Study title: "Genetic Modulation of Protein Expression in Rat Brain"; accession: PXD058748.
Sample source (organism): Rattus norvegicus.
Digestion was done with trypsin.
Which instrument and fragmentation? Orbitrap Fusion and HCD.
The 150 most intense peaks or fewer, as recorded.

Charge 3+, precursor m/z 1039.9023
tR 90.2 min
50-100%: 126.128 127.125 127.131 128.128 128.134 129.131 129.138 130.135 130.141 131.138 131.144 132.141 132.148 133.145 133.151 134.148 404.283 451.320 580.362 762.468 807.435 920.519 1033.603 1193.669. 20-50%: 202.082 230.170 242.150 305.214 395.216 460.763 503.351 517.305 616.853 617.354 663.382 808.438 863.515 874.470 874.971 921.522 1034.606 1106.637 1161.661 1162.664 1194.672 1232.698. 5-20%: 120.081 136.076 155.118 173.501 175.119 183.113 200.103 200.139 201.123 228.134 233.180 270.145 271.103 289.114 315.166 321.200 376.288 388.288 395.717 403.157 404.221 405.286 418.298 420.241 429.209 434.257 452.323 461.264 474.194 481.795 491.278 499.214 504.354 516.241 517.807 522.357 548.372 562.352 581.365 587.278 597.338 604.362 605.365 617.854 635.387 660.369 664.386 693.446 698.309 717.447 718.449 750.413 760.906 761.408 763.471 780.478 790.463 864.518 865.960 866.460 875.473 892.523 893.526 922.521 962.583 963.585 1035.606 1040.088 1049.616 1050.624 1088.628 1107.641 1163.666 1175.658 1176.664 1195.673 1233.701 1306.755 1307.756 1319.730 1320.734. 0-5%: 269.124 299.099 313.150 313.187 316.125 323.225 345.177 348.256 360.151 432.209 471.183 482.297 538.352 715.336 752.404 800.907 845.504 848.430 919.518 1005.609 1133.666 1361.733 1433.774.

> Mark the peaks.
126.128	tag reporter
127.125	tag reporter
127.131	tag reporter
128.128	tag reporter
128.134	tag reporter
129.131	tag reporter
129.138	tag reporter
130.135	tag reporter
130.141	tag reporter
131.138	tag reporter
131.144	tag reporter
132.141	tag reporter
132.148	tag reporter
133.145	tag reporter
133.151	tag reporter
134.148	tag reporter
183.113	int(IS-18)
200.103	int(QA)
200.139	int(NL-28)
201.123	int(IS)
202.082	int(SN)
228.134	int(NL)
242.150	int(LQ)
271.103	int(SNS-18)
289.114	int(SNS)
305.214	intact tag
313.187	int(LQA)
315.166	int(SNL)
316.125	int(NSN)
345.177	int(ISGS)
360.151	int(ASNS)
376.288	a1
403.157	int(SNSN)
404.283	b1
405.286	b1 isotope
429.209	int(NSNL)
451.320	y1
452.323	y1 isotope
503.351	b2
504.354	b2 isotope
562.352	y2-18
580.362	y2
581.365	y2 isotope
635.387	a3
663.382	b3
664.386	b3 isotope
693.446	y3
750.413	b4
762.468	y4-18
763.471	y4-18 isotope
780.478	y4
807.435	b5
808.438	b5 isotope
863.515	y5-64
864.518	y5-64 isotope
892.523	a6
893.526	a6 isotope
920.519	b6
921.522	b6 isotope
922.521	b6 2nd isotope
962.583	y6-64
963.585	y6-64 isotope
1005.609	a7
1033.603	b7
1034.606	b7 isotope
1035.606	b7 2nd isotope
1049.616	y7-64
1050.624	y7-64 isotope
1106.637	y8-64
1107.641	y8-64 isotope
1133.666	a8
1161.661	b8
1162.664	b8 isotope
1163.666	b8 2nd isotope
1193.669	y9-64
1194.672	y9-64 isotope
1195.673	y9-64 2nd isotope
1232.698	b9
1233.701	b9 isotope
1306.755	y10-64
1307.756	y10-64 isotope
1319.730	b10
1320.734	b10 isotope
1433.774	b11

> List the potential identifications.
(tmtpro)-VVC(cam)SGLLQASNSNLISGSVM(ox)SIEK(tmtpro)
Confidence: fairly confident

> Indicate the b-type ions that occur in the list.
b1, b2, b3, b4, b5, b6, b7, b8, b9, b10 and b11.